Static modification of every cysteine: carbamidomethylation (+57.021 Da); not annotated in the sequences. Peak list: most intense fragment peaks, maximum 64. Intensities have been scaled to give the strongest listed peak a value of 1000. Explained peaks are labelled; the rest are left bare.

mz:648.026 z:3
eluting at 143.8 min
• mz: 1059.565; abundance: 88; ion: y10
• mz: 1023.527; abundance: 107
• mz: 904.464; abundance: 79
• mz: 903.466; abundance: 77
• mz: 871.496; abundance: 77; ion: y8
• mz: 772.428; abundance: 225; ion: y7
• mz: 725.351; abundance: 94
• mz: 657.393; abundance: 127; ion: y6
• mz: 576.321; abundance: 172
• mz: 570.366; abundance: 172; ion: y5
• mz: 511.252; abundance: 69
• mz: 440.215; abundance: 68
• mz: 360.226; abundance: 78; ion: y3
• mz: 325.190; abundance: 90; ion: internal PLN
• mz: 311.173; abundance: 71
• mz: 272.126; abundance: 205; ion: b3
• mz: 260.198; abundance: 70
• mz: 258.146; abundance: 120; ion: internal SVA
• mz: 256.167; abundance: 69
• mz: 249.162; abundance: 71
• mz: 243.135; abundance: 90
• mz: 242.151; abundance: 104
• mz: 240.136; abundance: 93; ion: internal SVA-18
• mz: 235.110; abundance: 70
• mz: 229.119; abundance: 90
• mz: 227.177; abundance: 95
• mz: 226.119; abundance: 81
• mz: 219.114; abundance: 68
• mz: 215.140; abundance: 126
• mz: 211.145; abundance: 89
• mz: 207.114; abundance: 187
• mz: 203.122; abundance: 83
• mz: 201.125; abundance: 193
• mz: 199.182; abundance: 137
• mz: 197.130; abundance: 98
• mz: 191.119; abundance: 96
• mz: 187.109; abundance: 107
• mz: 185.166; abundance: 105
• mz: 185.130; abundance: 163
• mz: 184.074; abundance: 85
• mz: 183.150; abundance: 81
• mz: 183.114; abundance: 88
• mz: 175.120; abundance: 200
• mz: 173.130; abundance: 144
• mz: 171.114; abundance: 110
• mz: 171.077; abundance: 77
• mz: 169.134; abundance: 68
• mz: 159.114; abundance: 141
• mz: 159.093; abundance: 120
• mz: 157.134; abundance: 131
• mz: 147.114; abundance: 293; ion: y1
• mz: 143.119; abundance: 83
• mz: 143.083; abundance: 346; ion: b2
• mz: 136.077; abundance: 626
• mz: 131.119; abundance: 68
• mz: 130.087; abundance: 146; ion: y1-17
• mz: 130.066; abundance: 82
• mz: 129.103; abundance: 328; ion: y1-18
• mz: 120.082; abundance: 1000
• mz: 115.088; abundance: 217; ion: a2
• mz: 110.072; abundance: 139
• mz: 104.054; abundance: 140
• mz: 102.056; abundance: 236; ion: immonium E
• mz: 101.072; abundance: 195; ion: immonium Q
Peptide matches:
* AAELSVALQSTVDSPLNVK: 0.99
PTMs: none; Matched intensity: 32%; Bonds covered: 9 of 18; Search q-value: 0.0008; Observed mass: 1941.056 Da; Residues the ladder does not order: L4-Q9, S10-T11, P15-L16, N17-V18

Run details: Organism(s): Candida albicans. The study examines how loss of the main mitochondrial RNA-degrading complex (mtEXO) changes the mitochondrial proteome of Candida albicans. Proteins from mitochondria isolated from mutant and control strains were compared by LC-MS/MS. The sample: material: isolated mitochondria; extract: FASP trypsin digest. Protein cleavage by trypsin. The measurements used LTQ Orbitrap Elite as the mass spectrometer and HCD for fragmentation.